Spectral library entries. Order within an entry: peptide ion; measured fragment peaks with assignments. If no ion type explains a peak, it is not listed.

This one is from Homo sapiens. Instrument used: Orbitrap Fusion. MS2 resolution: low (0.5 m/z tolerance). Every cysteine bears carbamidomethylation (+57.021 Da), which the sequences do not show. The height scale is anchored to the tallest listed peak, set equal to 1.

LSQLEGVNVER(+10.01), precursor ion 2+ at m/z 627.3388
| 173.1 | 0.137 | <a2>
| 185.1 | 0.222 | <y1>
| 201.1 | 0.100 | <b2>
| 311.2 | 0.239 | <b3-H2O>
| 314.2 | 0.114 | <y2>
| 329.2 | 0.190 | <b3>
| 510.3 | 0.089 | <y4-NH3>
| 518.4 | 0.276 | <y9-H2O++>
| 527.3 | 0.271 | <y4>
| 683.3 | 0.876 | <y6>
| 684.3 | 0.288 | <y6 M+1>
| 794.4 | 0.117 | <y7-H2O>
| 812.4 | 1.000 | <y7>
| 813.4 | 0.344 | <y7 M+1>
| 925.5 | 0.760 | <y8>
| 926.5 | 0.376 | <y8 M+1>
| 1036.5 | 0.094 | <y9-NH3>
| 1053.5 | 0.146 | <y9>
| 1140.5 | 0.148 | <y10>
| 1141.5 | 0.133 | <y10 M+1>
Confidence: firm, 99%

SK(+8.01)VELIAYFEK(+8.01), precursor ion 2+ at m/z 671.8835
| 120.1 | 0.237 | <immonium F>
| 136.1 | 0.156 | <immonium Y>
| 137.1 | 1.000 | <y1-H2O>
| 155.1 | 0.146 | <y1>
| 206.1 | 0.082 | <b2-H2O>
| 224.1 | 0.406 | <b2>
| 266.1 | 0.111 | <y2-H2O>
| 284.1 | 0.131 | <y2>
| 305.2 | 0.124 | <b3-H2O>
| 323.2 | 0.183 | <b3>
| 431.2 | 0.215 | <y3>
| 594.3 | 0.178 | <y4>
| 665.3 | 0.222 | <y5>
| 666.3 | 0.094 | <y5 M+1>
| 778.4 | 0.376 | <y6>
| 891.5 | 0.144 | <y7>
| 1020.5 | 0.226 | <y8>
| 1021.5 | 0.139 | <y8 M+1>
| 1119.6 | 0.197 | <y9>
| 1120.6 | 0.148 | <y9 M+1>
Confidence: firm, 99%

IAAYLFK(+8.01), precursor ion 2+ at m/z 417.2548
| 120.1 | 0.261 | <immonium F>
| 136.1 | 0.923 | <immonium Y>
| 155.1 | 0.565 | <y1>
| 157.1 | 0.746 | <a2>
| 185.1 | 0.417 | <b2>
| 256.1 | 0.067 | <b3>
| 284.1 | 0.220 | <y2-H2O>
| 302.2 | 1.000 | <y2>
| 391.2 | 0.138 | <a4>
| 408.2 | 0.063 | <precursor-H2O++>
| 415.2 | 0.326 | <y3>
| 578.4 | 0.175 | <y4>
| 649.4 | 0.250 | <y5>
| 650.4 | 0.083 | <y5 M+1>
| 720.4 | 0.393 | <y6>
| 721.4 | 0.111 | <y6 M+1>
Confidence: firm, 99%